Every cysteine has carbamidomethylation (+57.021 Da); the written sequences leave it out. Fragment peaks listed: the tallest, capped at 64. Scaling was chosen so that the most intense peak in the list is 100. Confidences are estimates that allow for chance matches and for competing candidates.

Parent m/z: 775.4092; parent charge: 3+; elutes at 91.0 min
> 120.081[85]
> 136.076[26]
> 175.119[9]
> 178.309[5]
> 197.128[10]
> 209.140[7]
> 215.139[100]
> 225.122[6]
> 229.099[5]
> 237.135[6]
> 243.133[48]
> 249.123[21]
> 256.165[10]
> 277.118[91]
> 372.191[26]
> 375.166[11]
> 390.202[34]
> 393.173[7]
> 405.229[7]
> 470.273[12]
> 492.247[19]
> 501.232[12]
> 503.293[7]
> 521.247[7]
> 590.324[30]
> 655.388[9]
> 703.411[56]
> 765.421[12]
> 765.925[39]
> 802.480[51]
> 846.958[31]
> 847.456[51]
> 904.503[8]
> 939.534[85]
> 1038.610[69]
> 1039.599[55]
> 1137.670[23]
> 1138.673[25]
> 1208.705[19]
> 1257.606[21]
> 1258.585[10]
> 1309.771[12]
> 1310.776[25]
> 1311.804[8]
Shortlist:
#1 EIFELYGYTAVVHVLSASGIR (prob. 0.90)
Calculated monoisotopic mass: 2323.2212 Da; Explained intensity: 85%; Backbone bonds with an ion: 14 of 20; Protein match: Probable cell division protein WhiA (whiA, P9WF45); Residues: 61-81; Organism: Mycobacterium tuberculosis; Observed mass: 2323.206 Da
Marked peaks: 175.119 [y1], 503.293 [y5], 590.324 [y6], 703.411 [y7], 802.480 [y8], 939.534 [y9], 470.273 [y9²⁺], 1038.610 [y10], 1137.670 [y11], 1208.705 [y12], 1309.771 [y13], 655.388 [y13²⁺], 765.421 [y15²⁺], 846.958 [y16²⁺], 243.133 [b2], 390.202 [b3], 225.122 [b2-H2O], 372.191 [b3-H2O], 501.232 [b4-H2O], 215.139 [a2], 209.140 [internal VH-CO], 237.135 [internal VH], 249.123 [internal FE-CO], 277.118 [internal FE], 393.173 [internal GYTA], 120.081 [immonium F], 136.076 [immonium Y], 847.456 [y16²⁺ isotope], 1039.599 [y10 isotope], 1138.673 [y11 isotope]

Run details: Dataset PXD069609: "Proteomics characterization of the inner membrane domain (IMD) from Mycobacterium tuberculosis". The specimen is from Mycobacterium tuberculosis TBR27. Conditions of this sample: material: inner membrane domain fraction; medium: Middlebrook 7H9 with OADC. Proteolysis: trypsin. Spectra were acquired on Q Exactive.